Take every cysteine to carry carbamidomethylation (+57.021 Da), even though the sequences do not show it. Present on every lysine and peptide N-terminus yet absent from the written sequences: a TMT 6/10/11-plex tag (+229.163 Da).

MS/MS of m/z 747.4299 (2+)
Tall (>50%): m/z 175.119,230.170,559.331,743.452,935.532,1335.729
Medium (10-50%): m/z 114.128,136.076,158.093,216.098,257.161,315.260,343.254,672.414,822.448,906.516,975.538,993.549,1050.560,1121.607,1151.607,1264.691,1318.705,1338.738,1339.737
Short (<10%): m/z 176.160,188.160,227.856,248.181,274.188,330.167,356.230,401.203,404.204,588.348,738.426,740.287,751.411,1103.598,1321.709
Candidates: {"ITDIAYSQVVR": "high, 99%"}
Formula: C64[13C]4H113N16[15N]O20; Intensity explained: 79%; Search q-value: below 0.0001; Measured neutral mass: 1492.845 Da
Labelled peaks: 230.170 tag ion, 935.532 y8, 559.331 b3, 743.452 b5, 175.119 y1, 1151.607 y10, 136.076 imm(Y), 672.414 b4, 315.260 a1, 343.254 b1, 906.516 b6, 822.448 y7, 1121.607 b8, 993.549 b7, 1050.560 y9, 216.098 int. SQ, 158.093 y1-NH3, 975.538 b7-H2O, 257.161 y2-NH3, 401.203 int. TDIA, 330.167 int. TDI, 751.411 y6, 1103.598 b8-H2O, 274.188 y2, 356.230 y3-NH3, 588.348 y5, 738.426 precursor-H2O++

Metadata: Species sampled: Drosophila melanogaster. Recorded for this sample: extract: iPOND streptavidin pull-down of EdU-labelled nascent chromatin; multiplexed conditions: EdU pulse and thymidine chase replicates. The proteins underwent trypsin digestion. For these spectra the fragmentation method was HCD.